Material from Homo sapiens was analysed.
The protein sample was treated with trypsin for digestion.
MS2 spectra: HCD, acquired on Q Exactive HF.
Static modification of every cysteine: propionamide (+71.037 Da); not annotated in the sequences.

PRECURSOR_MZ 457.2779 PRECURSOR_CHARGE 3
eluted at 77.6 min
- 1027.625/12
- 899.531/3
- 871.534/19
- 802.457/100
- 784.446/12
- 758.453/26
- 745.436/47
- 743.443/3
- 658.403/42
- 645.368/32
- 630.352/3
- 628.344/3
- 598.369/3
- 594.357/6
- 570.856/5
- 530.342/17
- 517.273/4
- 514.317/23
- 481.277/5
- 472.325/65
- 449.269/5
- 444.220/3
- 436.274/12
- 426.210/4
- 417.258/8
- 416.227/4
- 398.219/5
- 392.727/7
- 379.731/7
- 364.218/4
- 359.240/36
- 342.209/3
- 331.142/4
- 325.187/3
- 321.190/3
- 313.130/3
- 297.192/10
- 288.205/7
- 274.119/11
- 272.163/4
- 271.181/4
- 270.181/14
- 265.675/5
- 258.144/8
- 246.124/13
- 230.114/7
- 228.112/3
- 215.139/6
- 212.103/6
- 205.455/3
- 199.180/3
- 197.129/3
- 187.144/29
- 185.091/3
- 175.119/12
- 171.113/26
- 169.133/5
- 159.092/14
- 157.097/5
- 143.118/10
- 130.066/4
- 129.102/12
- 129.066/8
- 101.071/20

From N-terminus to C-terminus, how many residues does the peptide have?
Its length is 13 residues.

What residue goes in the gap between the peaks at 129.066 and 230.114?
They sit 101.048 apart, and that matches threonine (T) (residue mass 101.048).

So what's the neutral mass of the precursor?
The neutral mass is 1368.812 Da, from (m/z − 1.00728) × 3.

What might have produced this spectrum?
- GATIGVLLDLNRK, 99%

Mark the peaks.
y3 417.258, y4 530.342, y4^2 265.675, y5 645.368, y6 758.453, y6^2 379.731, y7 871.534, y7^2 436.274, y9 1027.625, y9^2 514.317, y10^2 570.856, b2 129.066, b3 230.114, y1-18 129.102, y5-17 628.344, b3-18 212.103, b4-18 325.187, b6-18 481.277, b7-18 594.357, a2 101.071, internal-IGV 270.181, internal-TIG 272.163

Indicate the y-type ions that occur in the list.
y3, y4, y5, y6, y7, y9 and y10.